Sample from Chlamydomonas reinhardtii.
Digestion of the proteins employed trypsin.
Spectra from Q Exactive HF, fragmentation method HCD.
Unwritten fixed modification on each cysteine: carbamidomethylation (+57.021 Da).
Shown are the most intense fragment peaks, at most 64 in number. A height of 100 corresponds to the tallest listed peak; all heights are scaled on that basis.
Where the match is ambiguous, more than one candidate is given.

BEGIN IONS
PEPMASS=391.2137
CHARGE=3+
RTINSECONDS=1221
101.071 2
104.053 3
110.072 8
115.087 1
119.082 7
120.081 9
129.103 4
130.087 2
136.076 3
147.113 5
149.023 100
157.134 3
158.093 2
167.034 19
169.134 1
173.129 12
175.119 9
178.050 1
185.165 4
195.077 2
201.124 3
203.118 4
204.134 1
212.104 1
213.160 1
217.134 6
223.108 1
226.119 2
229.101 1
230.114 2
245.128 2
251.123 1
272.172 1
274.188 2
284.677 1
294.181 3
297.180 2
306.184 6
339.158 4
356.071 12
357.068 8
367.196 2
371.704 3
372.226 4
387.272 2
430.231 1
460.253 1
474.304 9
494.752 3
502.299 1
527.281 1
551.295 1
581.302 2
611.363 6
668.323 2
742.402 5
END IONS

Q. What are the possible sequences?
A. TQTVMHSLVR, probability 99%

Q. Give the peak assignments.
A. Q immonium 101.071, M immonium 104.053, H immonium 110.072, y(1)-NH3 158.093, y(1) 175.119, b(2)-H2O 212.104, b(2) 230.114, y(2) 274.188, y(5)-H2O++ 297.180, y(5)++ 306.184, y(6)++ 371.704, y(3) 387.272, b(4) 430.231, y(4) 474.304, y(9)-NH3++ 527.281, y(5) 611.363, y(6) 742.402

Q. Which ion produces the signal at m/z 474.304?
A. m/z 474.304 is due to y(4), that is, the last 4 residues (SLVR), charge 1+.